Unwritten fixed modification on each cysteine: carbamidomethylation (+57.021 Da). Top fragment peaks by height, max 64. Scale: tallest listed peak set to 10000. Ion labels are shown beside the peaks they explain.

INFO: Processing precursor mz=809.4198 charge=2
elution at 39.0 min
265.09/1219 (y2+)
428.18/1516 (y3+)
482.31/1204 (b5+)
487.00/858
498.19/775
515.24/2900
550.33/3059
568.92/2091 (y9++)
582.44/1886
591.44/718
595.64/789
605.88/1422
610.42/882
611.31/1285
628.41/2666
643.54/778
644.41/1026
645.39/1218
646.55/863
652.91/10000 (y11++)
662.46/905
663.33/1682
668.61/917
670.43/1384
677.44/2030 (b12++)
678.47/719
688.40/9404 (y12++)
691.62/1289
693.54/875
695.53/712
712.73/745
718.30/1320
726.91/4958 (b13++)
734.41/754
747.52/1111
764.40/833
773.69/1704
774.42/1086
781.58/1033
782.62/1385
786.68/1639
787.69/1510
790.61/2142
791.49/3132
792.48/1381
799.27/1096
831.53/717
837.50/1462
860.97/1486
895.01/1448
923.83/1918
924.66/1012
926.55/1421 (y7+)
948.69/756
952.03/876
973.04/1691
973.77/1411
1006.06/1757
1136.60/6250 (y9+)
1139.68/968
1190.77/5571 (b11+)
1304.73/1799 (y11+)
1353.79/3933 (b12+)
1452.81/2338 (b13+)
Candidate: LEAPAPIDRNIYVM(ox)
Assignment confidence: 99%
PTMs: oxidation on M14
Calculated mass: 1616.8232 Da
Error: +1.1 ppm
Explained intensity: 45%
Organism: Bacillus subtilis
Precursor neutral mass: 1616.825 Da
Peptide ends: one end was not made by the enzyme

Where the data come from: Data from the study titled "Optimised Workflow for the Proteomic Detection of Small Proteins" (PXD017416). Sample from Bacillus subtilis subsp. subtilis str. 168. The peptides come from proteins digested with trypsin. Fragmentation type: CID. Low-resolution MS/MS; allow 0.5 m/z on fragment masses.